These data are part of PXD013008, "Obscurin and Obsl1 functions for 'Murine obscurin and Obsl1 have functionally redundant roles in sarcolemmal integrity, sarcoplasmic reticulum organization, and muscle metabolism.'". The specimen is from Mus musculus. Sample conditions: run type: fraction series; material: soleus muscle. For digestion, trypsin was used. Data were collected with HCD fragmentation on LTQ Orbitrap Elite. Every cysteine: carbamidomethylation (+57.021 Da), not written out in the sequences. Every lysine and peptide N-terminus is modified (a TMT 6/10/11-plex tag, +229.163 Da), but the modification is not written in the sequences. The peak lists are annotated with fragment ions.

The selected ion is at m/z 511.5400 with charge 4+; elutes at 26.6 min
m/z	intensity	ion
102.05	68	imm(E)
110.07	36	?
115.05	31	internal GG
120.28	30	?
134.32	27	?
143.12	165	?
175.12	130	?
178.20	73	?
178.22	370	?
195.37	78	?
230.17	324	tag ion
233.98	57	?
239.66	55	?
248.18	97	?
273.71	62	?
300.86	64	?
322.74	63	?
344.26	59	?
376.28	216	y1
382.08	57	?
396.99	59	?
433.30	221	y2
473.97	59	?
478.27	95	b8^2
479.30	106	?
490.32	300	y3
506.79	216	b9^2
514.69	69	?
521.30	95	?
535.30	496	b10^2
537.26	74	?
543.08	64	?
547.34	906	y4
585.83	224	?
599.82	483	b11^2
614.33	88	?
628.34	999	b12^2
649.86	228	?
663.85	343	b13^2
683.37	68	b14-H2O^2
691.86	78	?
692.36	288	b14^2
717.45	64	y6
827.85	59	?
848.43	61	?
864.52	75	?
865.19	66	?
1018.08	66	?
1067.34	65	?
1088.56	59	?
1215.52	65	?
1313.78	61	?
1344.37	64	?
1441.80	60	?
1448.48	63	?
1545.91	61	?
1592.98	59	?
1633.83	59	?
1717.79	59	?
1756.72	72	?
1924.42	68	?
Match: RPITGGSGGGEGAGLGGGK, probability 99%
Modifications: only the fixed ones | Molecular formula: C80[13C]8H149N25[15N]2O28 | Precursor mass error: +1.7 ppm | Species: Mus musculus | Order taken from the database: R1-G8